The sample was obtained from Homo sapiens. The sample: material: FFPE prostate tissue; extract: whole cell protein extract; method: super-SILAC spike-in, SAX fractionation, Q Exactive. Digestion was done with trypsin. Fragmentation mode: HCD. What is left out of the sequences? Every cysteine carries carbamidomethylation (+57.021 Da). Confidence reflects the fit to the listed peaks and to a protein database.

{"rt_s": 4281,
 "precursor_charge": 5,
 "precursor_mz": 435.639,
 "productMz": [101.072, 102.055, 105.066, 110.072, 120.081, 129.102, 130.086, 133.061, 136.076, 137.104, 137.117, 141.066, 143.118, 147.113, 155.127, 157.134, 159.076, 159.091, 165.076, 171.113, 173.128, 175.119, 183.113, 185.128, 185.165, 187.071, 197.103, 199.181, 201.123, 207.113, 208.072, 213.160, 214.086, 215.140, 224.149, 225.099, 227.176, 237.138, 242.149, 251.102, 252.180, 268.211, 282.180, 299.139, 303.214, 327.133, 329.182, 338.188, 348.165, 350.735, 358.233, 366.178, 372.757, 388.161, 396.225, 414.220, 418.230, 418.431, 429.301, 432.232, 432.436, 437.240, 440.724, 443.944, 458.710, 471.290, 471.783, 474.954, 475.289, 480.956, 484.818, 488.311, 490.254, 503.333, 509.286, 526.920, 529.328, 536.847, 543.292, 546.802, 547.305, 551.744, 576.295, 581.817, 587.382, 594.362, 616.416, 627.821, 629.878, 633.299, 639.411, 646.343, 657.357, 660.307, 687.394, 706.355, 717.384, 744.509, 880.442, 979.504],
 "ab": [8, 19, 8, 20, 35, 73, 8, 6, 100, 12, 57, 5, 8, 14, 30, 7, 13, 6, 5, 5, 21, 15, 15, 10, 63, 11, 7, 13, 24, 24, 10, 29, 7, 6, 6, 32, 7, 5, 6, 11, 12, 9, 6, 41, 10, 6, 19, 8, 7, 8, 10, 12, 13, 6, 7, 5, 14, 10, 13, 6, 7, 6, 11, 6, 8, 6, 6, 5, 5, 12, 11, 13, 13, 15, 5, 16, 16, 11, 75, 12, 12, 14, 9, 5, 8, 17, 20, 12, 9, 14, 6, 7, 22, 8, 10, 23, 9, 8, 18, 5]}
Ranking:
1. SHYKVGEN(deam)ADSQIKLSIKR 0.99
PTMs: deamidation on N8
Chemical formula: C94H156N28O31
From protein: Histone H1.0 (H1-0, P07305)
Residues: 56-74
Precursor neutral mass: 2173.159 Da
Annotation: {"imm(Y)": 136.08, "b2": 225.10, "y5": 616.42, "imm(H)": 110.07, "SQI internal": 329.18, "imm(E)": 102.06, "y10++": 594.36, "y1": 175.12, "y4": 503.33, "b10++": 551.74, "y18^5": 418.23, "y6++": 372.76, "y7++": 429.30, "y9++": 536.85, "y8-NH3++": 484.82, "y2": 303.21, "y18^5 isotope": 418.43, "y9+++": 358.23, "y12++": 687.39, "y11++": 629.88, "y6": 744.51, "imm(Q)": 101.07, "b8++": 458.71, "a2": 197.10, "precursor-NH3^5 isotope": 432.44, "precursor-NH3^5": 432.23, "b3": 388.16}